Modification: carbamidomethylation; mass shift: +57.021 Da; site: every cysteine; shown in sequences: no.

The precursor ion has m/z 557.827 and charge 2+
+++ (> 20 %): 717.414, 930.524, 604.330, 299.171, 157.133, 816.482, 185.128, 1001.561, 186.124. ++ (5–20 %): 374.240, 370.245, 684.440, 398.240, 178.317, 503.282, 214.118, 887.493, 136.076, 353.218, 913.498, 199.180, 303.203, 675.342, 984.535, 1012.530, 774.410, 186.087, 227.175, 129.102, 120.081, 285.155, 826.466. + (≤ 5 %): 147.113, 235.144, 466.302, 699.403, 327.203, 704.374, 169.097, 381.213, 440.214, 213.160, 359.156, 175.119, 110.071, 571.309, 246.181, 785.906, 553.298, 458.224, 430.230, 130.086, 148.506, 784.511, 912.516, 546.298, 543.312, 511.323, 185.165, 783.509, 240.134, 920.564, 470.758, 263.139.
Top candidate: LANVLTEAGVK
Certainty: firm
PTMs: none; Chemical formula: C49H87N13O16; Explained intensity: 79%; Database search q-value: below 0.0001
Peak assignments: 129.102 y1-H2O, 130.086 y1-NH3, 147.113 y1, 157.133 a2, 185.128 b2, 185.165 internal VL-CO, 186.087 internal AN, 186.124 internal NV-CO, 213.160 internal VL, 214.118 internal NV, 246.181 y2, 285.155 internal ANV, 299.171 b3, 303.203 y3, 327.203 internal NVL, 359.156 internal TEAG, 370.245 a4, 374.240 y4, 381.213 b4-NH3, 398.240 b4, 503.282 y5, 511.323 b5, 604.330 y6, 699.403 y7-H2O, 717.414 y7, 816.482 y8, 912.516 y9-H2O, 913.498 y9-NH3, 930.524 y9, 984.535 y10-NH3, 1001.561 y10

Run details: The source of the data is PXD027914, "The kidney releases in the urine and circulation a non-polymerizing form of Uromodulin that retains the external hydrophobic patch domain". Conditions of this sample: organism: Homo sapiens; method: Orbitrap Fusion Lumos, trypsin digest, EThcD. Digestion enzyme: trypsin. MS2 fragmentation method: HCD.